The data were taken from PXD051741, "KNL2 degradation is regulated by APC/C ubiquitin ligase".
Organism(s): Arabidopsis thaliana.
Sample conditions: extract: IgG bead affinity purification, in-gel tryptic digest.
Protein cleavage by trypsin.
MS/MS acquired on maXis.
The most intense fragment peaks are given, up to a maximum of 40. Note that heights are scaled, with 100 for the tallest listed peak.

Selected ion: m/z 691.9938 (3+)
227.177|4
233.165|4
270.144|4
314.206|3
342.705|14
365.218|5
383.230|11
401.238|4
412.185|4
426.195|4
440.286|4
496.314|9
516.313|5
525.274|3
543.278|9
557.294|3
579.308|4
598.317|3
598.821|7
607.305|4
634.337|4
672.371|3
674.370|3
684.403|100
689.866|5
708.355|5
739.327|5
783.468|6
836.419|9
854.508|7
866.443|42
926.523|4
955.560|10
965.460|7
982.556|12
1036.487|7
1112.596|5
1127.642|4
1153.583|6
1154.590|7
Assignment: FIDAYELGEAEQEDVAFK - fairly high
Error: +0.8 ppm
Bond coverage: 7 of 17
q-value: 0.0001
Order not shown by the fragments: F1-E6, L7-E9, D14-V15, A16-K18
Fragment assignments:
- y7, 836.419
- y9, 1036.487
- y8, 965.460
- b6, 739.327
- y3, 365.218
- y6, 708.355
- y5, 579.308
- a2, 233.165